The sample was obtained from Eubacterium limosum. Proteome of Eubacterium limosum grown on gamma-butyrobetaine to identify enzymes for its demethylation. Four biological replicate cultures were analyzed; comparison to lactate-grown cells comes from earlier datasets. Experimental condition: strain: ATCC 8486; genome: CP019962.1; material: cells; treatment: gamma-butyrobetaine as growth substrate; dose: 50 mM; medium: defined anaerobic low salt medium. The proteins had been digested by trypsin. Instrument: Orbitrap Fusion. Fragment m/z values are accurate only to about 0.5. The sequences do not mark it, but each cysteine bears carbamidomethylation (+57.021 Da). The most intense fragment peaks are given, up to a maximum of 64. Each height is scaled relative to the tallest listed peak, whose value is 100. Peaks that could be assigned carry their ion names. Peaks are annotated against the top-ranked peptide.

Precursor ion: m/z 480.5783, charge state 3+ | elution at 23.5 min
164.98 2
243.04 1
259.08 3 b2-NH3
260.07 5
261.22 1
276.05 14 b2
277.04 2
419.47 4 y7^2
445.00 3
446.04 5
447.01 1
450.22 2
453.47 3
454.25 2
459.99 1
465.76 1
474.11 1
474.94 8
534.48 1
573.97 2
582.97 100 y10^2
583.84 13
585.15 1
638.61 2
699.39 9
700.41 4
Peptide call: FQPTEDKVNSFK (confidence 0.90)
Formula: C65H98N16O21 | Calculated mass: 1438.7092 Da | Mass error: +2.7 ppm | Explained intensity: 63% | Backbone bonds with an ion: 2 of 11